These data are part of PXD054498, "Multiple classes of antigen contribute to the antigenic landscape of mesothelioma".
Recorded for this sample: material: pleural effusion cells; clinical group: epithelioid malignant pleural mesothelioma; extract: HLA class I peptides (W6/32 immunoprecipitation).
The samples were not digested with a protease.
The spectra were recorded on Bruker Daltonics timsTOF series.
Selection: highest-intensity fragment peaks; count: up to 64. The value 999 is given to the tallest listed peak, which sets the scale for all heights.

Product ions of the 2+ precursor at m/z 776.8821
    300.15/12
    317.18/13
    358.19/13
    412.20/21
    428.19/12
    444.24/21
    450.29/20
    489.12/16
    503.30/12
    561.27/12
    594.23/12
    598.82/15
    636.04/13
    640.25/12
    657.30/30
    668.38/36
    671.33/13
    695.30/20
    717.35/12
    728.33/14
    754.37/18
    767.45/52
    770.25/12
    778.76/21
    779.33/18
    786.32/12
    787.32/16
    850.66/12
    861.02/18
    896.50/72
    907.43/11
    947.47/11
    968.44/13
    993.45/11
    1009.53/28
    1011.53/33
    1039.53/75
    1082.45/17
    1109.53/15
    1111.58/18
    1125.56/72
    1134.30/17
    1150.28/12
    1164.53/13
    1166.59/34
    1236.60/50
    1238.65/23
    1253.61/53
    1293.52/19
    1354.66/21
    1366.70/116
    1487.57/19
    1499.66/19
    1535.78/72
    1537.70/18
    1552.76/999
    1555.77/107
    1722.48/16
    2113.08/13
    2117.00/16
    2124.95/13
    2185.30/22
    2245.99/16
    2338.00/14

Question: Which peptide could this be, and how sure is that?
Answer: ADLQNDEVAFRKF (prob. 0.99)

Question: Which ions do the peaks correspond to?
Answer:
y3	450.29
y5	668.38
y6	767.45
y7	896.50
y8	1011.53
y9	1125.56
y10	1253.61
y11	1366.70
b3	300.15
b7	786.32
y10-17	1236.60
b6-17	640.25
p	1552.76
internal AFRK	503.30